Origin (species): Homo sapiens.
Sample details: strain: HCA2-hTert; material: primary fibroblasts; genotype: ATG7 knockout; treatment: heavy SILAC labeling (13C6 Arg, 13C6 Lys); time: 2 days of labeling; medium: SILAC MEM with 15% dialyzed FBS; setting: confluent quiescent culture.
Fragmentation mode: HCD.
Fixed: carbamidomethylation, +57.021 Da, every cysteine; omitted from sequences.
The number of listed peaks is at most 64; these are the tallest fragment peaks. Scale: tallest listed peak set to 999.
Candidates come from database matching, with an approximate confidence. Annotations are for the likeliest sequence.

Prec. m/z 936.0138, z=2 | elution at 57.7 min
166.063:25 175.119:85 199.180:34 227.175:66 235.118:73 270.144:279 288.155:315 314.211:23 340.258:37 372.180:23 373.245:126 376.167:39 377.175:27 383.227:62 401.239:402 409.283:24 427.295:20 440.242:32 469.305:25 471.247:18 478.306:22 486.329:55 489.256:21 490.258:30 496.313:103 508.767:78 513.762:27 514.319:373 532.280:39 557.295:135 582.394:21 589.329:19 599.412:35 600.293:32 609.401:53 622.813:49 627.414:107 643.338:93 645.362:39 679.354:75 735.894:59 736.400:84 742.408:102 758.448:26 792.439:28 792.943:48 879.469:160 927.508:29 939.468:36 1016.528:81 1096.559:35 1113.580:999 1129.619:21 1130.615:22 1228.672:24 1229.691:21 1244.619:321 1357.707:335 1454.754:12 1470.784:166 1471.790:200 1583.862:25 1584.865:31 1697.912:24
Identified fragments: 175.119 y1 +R | 643.338 y5 | 742.408 y6 +V | 879.469 y7 +H | 1016.528 y8 +H | 508.767 y8++ | 1113.580 y9 +P | 557.295 y9++ | 1244.619 y10 +M | 622.813 y10++ | 679.354 y11++ +L | 1470.784 y12 +I | 735.894 y12++ | 1583.862 y13 +I | 792.439 y13++ | 288.155 b3 +SSL | 401.239 b4 +I | 514.319 b5 +I | 627.414 b6 +L | 758.448 b7 +M | 1129.619 b10 +PHH | 1228.672 b11 +V | 1096.559 y9-NH3 | 270.144 b3-H2O | 383.227 b4-H2O | 496.313 b5-H2O | 609.401 b6-H2O | 373.245 a4 | 486.329 a5 | 599.412 a6 | 927.508 precursor-NH3++ | 199.180 internal LI-CO | 227.175 internal LI | 235.118 internal PH | 340.258 internal LII | 372.180 internal PHH | 471.247 internal PHHV | 736.400 y12++ M+1 | 792.943 y13++ M+1 | 1130.615 b10 M+1 | 1471.790 y12 M+1 | 1584.865 y13 M+1
What it could be: {"SSLIILMPHHVEPLER": 0.99}
Theoretical neutral mass: 1870.0135 Da
Mass error: -0.2 ppm
Residues whose order the peaks leave open: S1-L3, E12-E15